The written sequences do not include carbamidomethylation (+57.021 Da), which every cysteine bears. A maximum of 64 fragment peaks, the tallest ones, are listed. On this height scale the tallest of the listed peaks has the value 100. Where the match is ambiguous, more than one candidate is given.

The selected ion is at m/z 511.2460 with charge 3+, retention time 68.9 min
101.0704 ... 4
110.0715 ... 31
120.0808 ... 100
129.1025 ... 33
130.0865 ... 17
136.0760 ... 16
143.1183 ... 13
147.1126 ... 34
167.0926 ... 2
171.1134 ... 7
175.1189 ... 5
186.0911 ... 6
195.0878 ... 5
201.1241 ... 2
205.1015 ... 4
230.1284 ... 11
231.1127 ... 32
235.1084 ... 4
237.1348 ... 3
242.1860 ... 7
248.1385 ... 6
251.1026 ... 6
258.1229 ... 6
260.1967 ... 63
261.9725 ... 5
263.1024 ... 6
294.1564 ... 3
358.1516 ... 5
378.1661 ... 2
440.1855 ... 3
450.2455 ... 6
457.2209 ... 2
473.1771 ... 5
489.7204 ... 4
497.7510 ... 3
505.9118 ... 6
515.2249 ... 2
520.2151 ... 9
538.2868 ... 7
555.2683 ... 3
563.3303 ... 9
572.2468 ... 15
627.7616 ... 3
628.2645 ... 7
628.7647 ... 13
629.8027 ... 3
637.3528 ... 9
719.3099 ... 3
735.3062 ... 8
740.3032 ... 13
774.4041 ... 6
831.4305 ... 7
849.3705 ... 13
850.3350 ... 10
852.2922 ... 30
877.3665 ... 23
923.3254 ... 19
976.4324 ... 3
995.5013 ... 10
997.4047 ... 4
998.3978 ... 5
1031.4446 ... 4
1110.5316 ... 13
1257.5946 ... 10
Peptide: QFFDYGHVYDLK, 99%
Mods: none; Molecular formula: C74H98N16O20; Explained intensity: 61%; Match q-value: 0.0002; Source protein: Dynein heavy chain at 62B (Dhc62B, Q7KVA7); Taxon: Drosophila melanogaster; Observed mass: 1530.716 Da
Peak labels: 147.11 [y1] | 260.20 [y2] | 538.29 [y4] | 637.35 [y5] | 774.40 [y6] | 831.43 [y7] | 497.75 [y8++] | 555.27 [y9++] | 129.10 [y1-H2O] | 130.09 [y1-NH3] | 242.19 [y2-H2O] | 258.12 [b2-H2O] | 520.22 [b4-H2O] | 740.30 [b6-H2O] | 877.37 [b7-H2O] | 976.43 [b8-H2O] | 627.76 [b10-H2O++] | 101.07 [a1] | 248.14 [a2] | 167.09 [int. GH-CO] | 195.09 [int. GH] | 235.11 [int. FD-CO] | 237.13 [int. HV] | 263.10 [int. FD] | 294.16 [int. GHV] | 358.15 [int. YGH] | 378.17 [int. VYD] | 457.22 [int. YGHV] | 473.18 [int. DYGH] | 515.22 [int. HVYD] | 110.07 [imm H] | 120.08 [imm F] | 136.08 [imm Y]

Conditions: Sample source (organism): Drosophila melanogaster. Sample conditions: strain: w1118; material: sperm from seminal vesicles; time: 7 days old; medium: cornmeal medium. Enzyme: trypsin. The instrument in this experiment was Q Exactive.